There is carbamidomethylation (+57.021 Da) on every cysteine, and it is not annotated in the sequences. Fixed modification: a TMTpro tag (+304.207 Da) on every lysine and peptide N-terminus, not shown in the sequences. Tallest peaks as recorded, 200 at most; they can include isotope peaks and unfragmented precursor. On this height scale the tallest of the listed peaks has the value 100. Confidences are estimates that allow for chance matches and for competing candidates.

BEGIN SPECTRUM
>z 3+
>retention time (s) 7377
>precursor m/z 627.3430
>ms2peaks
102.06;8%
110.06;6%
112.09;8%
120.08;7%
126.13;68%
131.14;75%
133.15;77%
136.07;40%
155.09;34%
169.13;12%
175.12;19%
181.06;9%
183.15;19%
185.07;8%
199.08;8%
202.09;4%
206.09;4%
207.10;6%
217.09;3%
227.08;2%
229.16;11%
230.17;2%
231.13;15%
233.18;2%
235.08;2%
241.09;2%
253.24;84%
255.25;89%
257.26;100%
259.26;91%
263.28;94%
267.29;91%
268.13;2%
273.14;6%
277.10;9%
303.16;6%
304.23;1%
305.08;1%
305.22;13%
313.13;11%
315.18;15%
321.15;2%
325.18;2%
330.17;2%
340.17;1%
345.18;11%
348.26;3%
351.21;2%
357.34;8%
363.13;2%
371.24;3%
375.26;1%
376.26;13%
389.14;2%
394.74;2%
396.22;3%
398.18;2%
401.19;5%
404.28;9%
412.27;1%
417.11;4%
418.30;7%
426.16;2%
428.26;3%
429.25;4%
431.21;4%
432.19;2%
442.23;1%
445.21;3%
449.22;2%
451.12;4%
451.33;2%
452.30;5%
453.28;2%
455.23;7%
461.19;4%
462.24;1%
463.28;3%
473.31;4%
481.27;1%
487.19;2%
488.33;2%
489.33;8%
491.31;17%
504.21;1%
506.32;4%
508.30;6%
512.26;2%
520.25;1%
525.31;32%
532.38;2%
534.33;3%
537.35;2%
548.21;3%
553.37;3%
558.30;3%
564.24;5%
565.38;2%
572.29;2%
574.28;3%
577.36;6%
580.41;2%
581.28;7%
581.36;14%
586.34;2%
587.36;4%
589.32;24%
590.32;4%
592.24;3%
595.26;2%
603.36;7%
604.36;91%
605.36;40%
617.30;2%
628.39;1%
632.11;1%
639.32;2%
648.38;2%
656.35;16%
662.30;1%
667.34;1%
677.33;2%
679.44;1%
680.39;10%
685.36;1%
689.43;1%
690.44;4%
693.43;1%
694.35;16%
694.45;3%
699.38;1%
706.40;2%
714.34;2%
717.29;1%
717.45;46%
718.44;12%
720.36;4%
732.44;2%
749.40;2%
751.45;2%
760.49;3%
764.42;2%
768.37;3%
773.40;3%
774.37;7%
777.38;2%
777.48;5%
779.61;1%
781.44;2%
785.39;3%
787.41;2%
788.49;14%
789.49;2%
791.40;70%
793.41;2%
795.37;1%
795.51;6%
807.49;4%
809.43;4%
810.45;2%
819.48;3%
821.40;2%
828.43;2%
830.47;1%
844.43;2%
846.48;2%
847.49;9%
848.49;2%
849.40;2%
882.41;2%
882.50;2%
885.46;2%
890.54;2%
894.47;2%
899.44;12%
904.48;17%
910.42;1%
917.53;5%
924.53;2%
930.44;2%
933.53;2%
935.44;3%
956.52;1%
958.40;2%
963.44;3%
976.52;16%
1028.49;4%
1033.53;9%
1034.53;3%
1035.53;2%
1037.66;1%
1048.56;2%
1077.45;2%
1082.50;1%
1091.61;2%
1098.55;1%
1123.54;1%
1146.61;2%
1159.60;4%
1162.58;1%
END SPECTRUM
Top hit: VSNLEELPLNEYR, probability 0.99
Chemical formula: C77[13C]7H135N19[15N]2O27
Calculated monoisotopic mass: 1879.0012 Da
Error: +3.2 ppm
Bond coverage: 9 of 12
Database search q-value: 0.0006
Taxon: Cricetulus griseus
Stretches of unproven order: N3-L4, N10-Y12
Peak assignments:
- 102.06: imm. E
- 112.09: imm. R-NH3
- 126.13: reporter ion
- 131.14: reporter ion
- 133.15: reporter ion
- 175.12: y1
- 321.15: y2-NH3
- 404.28: b1
- 449.22: y3-H2O
- 473.31: b2-H2O
- 491.31: b2
- 564.24: y4-NH3
- 577.36: a3
- 581.28: y4
- 677.33: y5-NH3
- 690.44: a4
- 694.35: y5
- 718.44: b4
- 773.40: y6-H2O
- 774.37: y6-NH3
- 791.40: y6
- 819.48: a5
- 847.49: b5
- 848.49: b5 M+1
- 904.48: y7
- 976.52: b6
- 1033.53: y8
- 1034.53: y8 M+1
- 1035.53: y8 M+2
- 1162.58: y9

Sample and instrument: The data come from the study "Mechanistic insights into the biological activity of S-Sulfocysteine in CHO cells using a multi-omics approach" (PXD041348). The sample was taken from Cricetulus griseus. Cell pellets lysed in RIPA, reduced/alkylated, on-bead trypsin digestion (KingFisher), TMTpro 16plex labeling, mixed, high-pH reversed-phase fractionation; nanoLC on Aurora C18 column with timsTOF Pro in DDA-PASEF positive mode. Experimental condition: run type: fraction series; strain: CHO-K1 GS; material: cells; extract: tryptic peptides, high pH reversed-phase fraction; fraction: fraction 2. The protein sample was treated with trypsin for digestion. Spectrometer: timsTOF Pro.